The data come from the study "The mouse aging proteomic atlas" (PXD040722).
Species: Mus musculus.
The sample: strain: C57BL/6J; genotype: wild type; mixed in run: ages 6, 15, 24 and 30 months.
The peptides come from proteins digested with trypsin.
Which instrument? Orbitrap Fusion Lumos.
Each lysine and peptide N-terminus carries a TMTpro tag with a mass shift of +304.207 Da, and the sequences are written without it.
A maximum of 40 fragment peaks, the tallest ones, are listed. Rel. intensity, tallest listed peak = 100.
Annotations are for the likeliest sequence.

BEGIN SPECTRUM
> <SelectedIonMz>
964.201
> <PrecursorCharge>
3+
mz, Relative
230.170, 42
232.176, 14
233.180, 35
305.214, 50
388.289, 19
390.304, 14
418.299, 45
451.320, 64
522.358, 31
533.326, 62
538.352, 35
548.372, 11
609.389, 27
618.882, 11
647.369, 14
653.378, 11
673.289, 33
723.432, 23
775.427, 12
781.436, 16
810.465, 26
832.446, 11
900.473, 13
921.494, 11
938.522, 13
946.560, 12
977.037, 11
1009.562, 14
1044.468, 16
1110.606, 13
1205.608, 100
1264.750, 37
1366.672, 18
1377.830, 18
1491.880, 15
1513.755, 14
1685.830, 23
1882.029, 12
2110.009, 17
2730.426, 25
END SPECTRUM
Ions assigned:
whole tag	305.214
a1	390.304
b1	418.299
y1	451.320
y2	522.358
b2	533.326
y3	609.389
b3	647.369
y4	723.432
b4	775.427
y5	810.465
b5	832.446
y6-NH3	921.494
y6	938.522
b12^2	977.037
y7	1009.562
y8	1110.606
b6	1264.750
b7	1377.830
b8	1491.880
y11	1513.755
b11	1882.029
Proposed peptide: LDNQGKINAW(diox)TAQSNSAK
Est. probability: 90%
Intensity explained: 54%
Backbone bonds with an ion: 16 of 17
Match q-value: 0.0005
Precursor neutral mass: 2889.581 Da